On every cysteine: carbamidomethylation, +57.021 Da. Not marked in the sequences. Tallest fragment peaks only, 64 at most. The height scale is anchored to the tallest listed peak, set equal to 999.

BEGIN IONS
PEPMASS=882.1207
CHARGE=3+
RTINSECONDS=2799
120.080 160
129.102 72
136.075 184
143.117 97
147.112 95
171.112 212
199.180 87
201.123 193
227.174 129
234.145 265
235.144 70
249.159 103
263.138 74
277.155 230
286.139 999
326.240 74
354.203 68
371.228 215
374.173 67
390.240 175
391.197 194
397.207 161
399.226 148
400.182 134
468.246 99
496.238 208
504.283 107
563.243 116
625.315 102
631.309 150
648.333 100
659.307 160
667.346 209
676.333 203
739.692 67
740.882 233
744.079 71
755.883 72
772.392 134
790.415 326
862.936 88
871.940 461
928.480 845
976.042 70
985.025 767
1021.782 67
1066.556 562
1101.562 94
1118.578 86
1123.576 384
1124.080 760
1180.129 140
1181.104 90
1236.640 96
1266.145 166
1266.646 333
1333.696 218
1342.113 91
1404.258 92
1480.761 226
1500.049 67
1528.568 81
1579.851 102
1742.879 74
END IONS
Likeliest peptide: LGDLNYLIYVFPDRPKDEVYSK [probable, 90%]
Mods: none; Chemical formula: C124H186N28O36; Theoretical neutral mass: 2643.3585 Da; Precursor error: -6.9 ppm; Bonds covered: 16 of 21; Protein match: Signal transducer and activator of transcription 5B (STAT5B, P51692)
Annotation:
120.080: immonium F
129.102: y_1-H2O
136.075: immonium Y
143.117: a_2
147.112: y_1
171.112: b_2
199.180: int. LI-CO
227.174: int. LI
234.145: y_2
235.144: int. YV-CO
249.159: int. YL-CO
263.138: int. YV
277.155: int. YL
286.139: b_3
371.228: a_4
390.240: int. YLI
391.197: int. LNY
397.207: y_3
399.226: b_4
400.182: int. GDLN
496.238: b_5-NH3
504.283: int. LNYL
625.315: y_5
648.333: a_6
659.307: b_6-NH3
667.346: y_11++
676.333: b_6
740.882: y_12++
772.392: b_7-NH3
790.415: y_13++
862.936: y_14-H2O++
871.940: y_14++
928.480: y_15++
985.025: y_16++
1066.556: y_17++
1123.576: y_18++
1124.080: y_18++ isotope
1180.129: y_19++
1236.640: y_10
1266.145: y_21++
1266.646: y_21++ isotope
1333.696: y_11
1480.761: y_12
1742.879: y_14

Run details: The specimen is from Homo sapiens. The proteins had been digested by trypsin. Fragmentation by HCD.